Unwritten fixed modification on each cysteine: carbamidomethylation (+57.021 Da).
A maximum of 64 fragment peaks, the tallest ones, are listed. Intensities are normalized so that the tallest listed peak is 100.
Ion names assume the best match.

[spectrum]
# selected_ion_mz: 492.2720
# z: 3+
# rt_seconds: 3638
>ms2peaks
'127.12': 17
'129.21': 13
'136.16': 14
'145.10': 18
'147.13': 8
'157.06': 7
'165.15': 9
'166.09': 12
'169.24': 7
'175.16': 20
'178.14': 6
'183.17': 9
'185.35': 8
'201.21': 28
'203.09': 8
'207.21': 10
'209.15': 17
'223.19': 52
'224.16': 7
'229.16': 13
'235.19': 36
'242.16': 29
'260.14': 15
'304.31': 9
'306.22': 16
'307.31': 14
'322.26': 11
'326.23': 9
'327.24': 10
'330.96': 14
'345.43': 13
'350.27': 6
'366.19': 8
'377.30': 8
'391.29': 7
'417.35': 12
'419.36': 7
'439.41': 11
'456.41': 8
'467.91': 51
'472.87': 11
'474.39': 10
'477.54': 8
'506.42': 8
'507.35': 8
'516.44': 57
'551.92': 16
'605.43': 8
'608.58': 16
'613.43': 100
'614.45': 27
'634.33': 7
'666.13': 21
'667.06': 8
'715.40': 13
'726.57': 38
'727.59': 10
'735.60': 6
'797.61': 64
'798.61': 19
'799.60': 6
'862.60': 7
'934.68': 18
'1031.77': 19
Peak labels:
y1 +R: 175.16
y2 +E: 304.31
y3 +L: 417.35
y4 +V: 516.44
y5 +P: 613.43
y6 +L: 726.57
y7 +A: 797.61
y8 +H: 934.68
y8(2+): 467.91
y9 +P: 1031.77
y10(2+) +A: 551.92
y11(2+) +I: 608.58
y12(2+) +D: 666.13
b2 +GS: 145.10
b3 +D: 260.14
b9: 862.60
b2-H2O: 127.12
b3-H2O: 242.16
b7-H2O(2+): 330.96
y5 M+1: 614.45
y6 M+1: 727.59
y7 M+1: 798.61
Proposed peptide: GSDIAPHALPVLER (prob. 0.99)
Mods: none
Chemical formula: C65H107N19O20
Precursor mass error: +0.1 ppm
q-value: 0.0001
Protein: Ferredoxin/ferredoxin--NADP reductase, putative (DR_0496, Q9RX19)
Residues: 204-217
Protein's organism: Deinococcus radiodurans
Residues whose order the peaks leave open: G1-S2

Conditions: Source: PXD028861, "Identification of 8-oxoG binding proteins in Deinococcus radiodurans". Sample source (organism): Deinococcus radiodurans R1 = ATCC 13939 = DSM 20539. The study searches for proteins in Deinococcus radiodurans that preferentially bind RNA carrying the oxidative lesion 8-oxoG. Whole-cell lysates were pulled down with biotinylated RNA oligonucleotides carrying 8-oxoG or unmodified guanine, and the bound proteins were identified by LC-MS/MS and compared between the two baits. Experimental condition: strain: R1 (ATCC 13939); material: whole-cell lysate; genotype: wild type; treatment: 8-oxoG-modified RNA bait; medium: TGY; time: harvested at OD600 0.8; extract: RNA affinity pull-down eluate. Protease used: trypsin. Fragmentation mode: HCD. The fragment scans are low resolution (about ±0.5 m/z).